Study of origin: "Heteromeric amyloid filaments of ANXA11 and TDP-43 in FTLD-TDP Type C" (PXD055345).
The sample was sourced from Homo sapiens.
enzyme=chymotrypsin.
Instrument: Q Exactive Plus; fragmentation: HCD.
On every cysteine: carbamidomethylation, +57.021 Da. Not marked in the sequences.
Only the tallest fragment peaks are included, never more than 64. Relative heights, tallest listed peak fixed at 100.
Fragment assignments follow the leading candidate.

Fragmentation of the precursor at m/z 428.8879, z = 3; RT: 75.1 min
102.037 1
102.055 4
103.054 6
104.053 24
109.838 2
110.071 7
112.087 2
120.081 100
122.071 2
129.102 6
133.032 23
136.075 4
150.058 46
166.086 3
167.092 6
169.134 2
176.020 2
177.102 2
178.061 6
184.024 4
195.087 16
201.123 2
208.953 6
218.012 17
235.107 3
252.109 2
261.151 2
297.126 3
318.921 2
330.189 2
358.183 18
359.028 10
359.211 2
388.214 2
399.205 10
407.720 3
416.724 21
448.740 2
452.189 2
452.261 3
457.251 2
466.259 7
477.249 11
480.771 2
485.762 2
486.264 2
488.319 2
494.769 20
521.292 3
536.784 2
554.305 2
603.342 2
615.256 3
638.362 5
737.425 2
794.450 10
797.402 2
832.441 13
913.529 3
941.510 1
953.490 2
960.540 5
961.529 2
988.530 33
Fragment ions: 104.053 (M immonium), 110.071 (H immonium), 112.087 (R-NH3 immonium), 120.081 (F immonium), 150.058 (y1), 167.092 (a2), 195.087 (b2), 252.109 (b3), 261.151 (b5²⁺), 297.126 (y2), 359.211 (b7²⁺), 407.720 (b8-H2O²⁺), 416.724 (b8²⁺), 457.251 (b9-H2O²⁺), 466.259 (b9²⁺), 485.762 (b10-H2O²⁺), 486.264 (b10-H2O²⁺ isotope), 494.769 (b10²⁺), 521.292 (b5), 536.784 (y10-H2O²⁺), 832.441 (b8), 960.540 (a10), 988.530 (b10)
Top hit: GHGLRPVDVGFM [99%]
Elemental formula: C57H89N17O15S
Precursor error: -2.0 ppm
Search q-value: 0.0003
Protein's organism: Homo sapiens
Specificity: one end was not made by the enzyme
Residues whose order the peaks leave open: G1-H2, L4-R5, P6-V7